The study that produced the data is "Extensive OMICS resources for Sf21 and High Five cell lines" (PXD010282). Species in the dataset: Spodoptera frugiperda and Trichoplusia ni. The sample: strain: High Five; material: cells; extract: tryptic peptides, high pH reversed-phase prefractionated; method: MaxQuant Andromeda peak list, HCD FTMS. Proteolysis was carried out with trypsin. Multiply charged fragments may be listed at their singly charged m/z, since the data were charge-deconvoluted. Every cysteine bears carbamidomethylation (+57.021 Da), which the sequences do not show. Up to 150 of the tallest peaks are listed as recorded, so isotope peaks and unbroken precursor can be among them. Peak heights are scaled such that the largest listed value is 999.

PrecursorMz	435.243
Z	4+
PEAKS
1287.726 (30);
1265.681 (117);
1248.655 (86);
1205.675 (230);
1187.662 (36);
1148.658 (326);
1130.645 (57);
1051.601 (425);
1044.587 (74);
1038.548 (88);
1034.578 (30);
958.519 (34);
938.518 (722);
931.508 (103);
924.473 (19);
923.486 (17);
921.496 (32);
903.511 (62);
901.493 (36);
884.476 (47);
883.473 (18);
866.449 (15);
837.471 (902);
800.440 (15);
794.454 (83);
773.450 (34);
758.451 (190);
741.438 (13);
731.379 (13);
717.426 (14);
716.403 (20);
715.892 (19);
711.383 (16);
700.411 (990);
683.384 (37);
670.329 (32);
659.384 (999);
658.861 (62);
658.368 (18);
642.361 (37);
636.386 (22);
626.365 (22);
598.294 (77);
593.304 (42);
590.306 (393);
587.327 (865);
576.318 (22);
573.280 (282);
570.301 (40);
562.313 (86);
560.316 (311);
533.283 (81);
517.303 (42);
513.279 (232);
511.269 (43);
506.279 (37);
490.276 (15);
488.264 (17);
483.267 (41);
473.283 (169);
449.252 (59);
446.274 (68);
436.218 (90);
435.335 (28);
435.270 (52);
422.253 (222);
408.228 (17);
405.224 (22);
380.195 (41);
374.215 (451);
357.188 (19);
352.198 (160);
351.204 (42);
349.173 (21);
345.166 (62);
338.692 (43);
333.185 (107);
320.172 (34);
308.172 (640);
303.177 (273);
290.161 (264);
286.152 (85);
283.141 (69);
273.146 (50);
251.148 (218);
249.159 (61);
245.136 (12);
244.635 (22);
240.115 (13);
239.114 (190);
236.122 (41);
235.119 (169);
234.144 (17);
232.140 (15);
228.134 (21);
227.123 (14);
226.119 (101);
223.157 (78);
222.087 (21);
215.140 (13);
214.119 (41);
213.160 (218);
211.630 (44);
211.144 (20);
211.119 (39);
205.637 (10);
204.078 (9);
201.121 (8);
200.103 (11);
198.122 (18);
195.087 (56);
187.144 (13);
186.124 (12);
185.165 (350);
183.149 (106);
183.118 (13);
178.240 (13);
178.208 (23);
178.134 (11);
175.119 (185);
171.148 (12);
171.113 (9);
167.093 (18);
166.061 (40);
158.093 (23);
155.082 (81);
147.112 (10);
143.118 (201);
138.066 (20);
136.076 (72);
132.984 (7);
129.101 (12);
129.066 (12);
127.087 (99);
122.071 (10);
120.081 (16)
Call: GLHPQGPLTHINVAQR [99%]
Modifications: none
Elemental formula: C76H124N26O21
Theoretical neutral mass: 1736.9434 Da
Share of listed intensity explained: 67%
From protein: Pyruvate dehydrogenase E1 component subunit alpha (LOC113499844, A0A7E5W6S4)
Order taken from the database: G1-L2
Fragment matches: y1 (175.12) | y2 (303.18) | y3 (374.22) | y4 (473.28) | y5 (587.33) | y6 (700.41) | y7 (837.47) | y8 (938.52) | y9 (1051.60) | y9³⁺ (351.20) | y10 (1148.66) | y11 (1205.68) | y13²⁺ (715.89) | b2 (171.11) | b3 (308.17) | b4 (405.22) | b5 (533.28) | b6 (590.31) | b8 (800.44) | b9 (901.49) | b10 (1038.55) | b11²⁺ (576.32) | b12 (1265.68) | y1-NH3 (158.09) | y2-NH3 (286.15) | y3-NH3 (357.19) | y5-NH3 (570.30) | y6-NH3 (683.38) | y8-NH3 (921.50) | y9-NH3 (1034.58) | y9-H2O²⁺ (517.30) | y10-H2O (1130.65) | y11-H2O (1187.66) | y12-H2O²⁺ (658.37) | y12-NH3²⁺ (658.86) | b3-H2O (290.16) | b6-NH3 (573.28) | b7-NH3 (670.33) | b9-H2O (883.47) | b10-NH3²⁺ (511.27) | b12-NH3 (1248.66) | a2 (143.12) | a6 (562.31) | GP-CO internal (127.09) | GP internal (155.08) | PL-CO internal (183.15) | NV-CO internal (186.12) | LT-CO internal (187.14) | PQ-CO internal (198.12) | AQ internal (200.10) | TH-CO internal (211.12) | PL internal (211.14) | NV internal (214.12) | LT internal (215.14) | PQ internal (226.12) | IN internal (228.13) | HP internal (235.12) | TH internal (239.11) | PQG internal (283.14) | LTH internal (352.20) | PQGP internal (380.20) | PLTH internal (449.25) | PQ internal 13C (227.12) | HP internal 13C (236.12) | TH internal 13C (240.12)